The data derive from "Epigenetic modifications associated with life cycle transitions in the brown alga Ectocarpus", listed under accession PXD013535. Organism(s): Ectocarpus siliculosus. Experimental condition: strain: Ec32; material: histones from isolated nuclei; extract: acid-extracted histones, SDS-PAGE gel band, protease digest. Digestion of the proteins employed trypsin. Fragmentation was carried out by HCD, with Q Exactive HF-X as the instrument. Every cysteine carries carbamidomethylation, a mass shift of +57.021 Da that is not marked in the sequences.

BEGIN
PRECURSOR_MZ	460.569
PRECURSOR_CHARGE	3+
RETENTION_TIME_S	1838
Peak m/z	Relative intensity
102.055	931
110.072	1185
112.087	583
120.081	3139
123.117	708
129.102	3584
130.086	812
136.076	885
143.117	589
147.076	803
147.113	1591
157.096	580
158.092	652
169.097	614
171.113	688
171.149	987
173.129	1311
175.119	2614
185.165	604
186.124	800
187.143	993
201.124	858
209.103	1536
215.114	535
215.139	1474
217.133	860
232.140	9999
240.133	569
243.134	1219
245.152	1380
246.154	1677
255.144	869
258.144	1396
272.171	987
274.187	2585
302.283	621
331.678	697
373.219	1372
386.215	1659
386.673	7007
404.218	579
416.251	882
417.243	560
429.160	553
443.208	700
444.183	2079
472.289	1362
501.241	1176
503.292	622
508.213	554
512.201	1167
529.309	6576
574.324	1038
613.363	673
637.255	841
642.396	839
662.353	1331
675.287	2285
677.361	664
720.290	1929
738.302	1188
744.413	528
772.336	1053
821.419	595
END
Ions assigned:
y1 +R 175.119
y2 +P 272.171
y3 +T 373.219
y4 +V 472.289
y5 +G 529.309
y6 +L 642.396
b2 +AH 209.103
b5 +PSD 508.213
b6 +E 637.255
b7 +T 738.302
y1-NH3 158.092
y2-NH3 255.144
b7-H2O 720.290
internal GVT-H2O 240.133
internal GVT 258.144
internal PSDE 429.160
imm(E) 102.055
imm(H) 110.072
imm(R-NH3) 112.087
Likeliest peptide: AHPSDETLGVTPR
Posterior probability: 0.99
Modified residues: none | Chemical formula: C58H94N18O21 | Monoisotopic mass: 1378.6841 Da | Bond coverage: 9 of 12 | Source protein: EF-hand domain-containing protein (Esi_0000_0293, D8LB75) | Location: 253-265 | Organism: Ectocarpus siliculosus | Precursor neutral mass: 1378.685 Da | Order taken from the database: A1-H2, P3-D5